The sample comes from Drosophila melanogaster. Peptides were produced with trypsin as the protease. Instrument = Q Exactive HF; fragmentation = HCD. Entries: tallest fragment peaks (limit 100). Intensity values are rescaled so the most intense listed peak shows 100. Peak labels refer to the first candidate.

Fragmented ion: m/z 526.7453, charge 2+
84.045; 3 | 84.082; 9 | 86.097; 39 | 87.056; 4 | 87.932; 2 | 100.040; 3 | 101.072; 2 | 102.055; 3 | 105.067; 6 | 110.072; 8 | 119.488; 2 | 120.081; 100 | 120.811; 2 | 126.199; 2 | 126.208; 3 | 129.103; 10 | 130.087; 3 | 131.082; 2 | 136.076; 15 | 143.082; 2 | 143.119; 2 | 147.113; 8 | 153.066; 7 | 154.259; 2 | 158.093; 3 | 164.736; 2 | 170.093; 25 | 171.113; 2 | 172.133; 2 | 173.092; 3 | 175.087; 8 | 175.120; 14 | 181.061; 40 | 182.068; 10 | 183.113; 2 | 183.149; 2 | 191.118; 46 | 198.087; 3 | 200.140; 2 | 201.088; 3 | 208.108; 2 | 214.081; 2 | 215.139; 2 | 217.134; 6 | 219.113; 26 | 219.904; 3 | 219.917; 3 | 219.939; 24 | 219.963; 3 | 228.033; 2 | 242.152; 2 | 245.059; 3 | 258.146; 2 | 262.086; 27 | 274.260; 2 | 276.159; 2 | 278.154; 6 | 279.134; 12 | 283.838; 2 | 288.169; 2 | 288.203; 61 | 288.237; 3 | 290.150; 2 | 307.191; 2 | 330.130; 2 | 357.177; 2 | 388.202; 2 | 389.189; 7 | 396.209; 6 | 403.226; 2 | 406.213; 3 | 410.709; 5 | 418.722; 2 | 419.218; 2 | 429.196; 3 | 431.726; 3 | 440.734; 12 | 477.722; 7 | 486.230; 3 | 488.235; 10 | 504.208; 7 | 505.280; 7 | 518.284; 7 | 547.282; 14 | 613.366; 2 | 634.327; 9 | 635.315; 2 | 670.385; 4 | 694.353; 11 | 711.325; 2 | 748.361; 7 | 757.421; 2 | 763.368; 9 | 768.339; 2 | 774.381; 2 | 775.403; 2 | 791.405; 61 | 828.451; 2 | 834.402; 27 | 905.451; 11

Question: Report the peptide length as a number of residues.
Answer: Number of residues: 9.

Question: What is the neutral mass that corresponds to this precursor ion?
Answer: Evaluating 2 × (m/z − 1.00728) gives 1051.476 Da.

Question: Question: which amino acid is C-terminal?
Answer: Arginine [R].

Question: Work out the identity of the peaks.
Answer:
175.120: y1
288.203: y2
403.226: y3
547.282: y5
694.353: y6
791.405: y7
396.209: y7^2
262.086: b2
158.093: y1-NH3
774.381: y7-NH3
198.087: b2-CH4SO
245.059: b2-NH3
87.056: a1
504.208: int. PFGSD
86.097: immonium L/I
120.081: immonium F

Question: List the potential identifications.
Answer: NM(+15.99)PFGSDLR, probability 0.99
Likely co-fragmented peptide: FAAEEVQMK, charge 2, m/z 526.76; its peaks: y1 147.113, b2 219.113, y2 278.154, b3 290.150, y3 406.213, y4 505.280, y5 634.327, y6 763.368, y7 834.402